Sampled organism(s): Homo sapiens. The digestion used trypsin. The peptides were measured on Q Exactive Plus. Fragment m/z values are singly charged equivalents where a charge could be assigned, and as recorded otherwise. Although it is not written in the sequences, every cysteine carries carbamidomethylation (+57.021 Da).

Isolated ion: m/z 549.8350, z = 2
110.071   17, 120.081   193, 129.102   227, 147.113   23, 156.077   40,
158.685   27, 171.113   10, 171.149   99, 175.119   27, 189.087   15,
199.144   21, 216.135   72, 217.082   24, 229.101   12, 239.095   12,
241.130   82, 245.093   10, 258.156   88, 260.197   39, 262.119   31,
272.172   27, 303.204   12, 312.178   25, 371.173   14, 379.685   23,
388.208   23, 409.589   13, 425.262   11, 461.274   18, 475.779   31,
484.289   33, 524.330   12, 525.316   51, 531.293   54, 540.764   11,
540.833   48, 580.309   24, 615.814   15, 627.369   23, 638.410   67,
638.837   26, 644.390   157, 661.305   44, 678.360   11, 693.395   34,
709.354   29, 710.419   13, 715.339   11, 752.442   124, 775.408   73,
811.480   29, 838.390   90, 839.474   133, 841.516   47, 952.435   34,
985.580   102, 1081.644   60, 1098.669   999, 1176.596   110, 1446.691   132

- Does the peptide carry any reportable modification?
  None to report.

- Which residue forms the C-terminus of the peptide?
  Leucine or isoleucine, written L/I.

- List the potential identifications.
  TRPGLLNSKL, probability 0.99

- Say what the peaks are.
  [(241.13, "b2-NH3"), (258.16, "b2"), (260.20, "y2"), (461.27, "y4"), (475.78, "b9-NH3 2+"), (484.29, "b9 2+"), (525.32, "b5"), (540.83, "precursor-H2O 2+"), (752.44, "b7"), (811.48, "a8"), (839.47, "b8"), (841.52, "y8"), (1098.67, "precursor")]

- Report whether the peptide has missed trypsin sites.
  1 left uncut: after K9.

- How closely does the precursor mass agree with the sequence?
  The m/z should be 549.8351 in theory, so the error is -0.2 ppm.

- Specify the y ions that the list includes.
  y2, y4 and y8.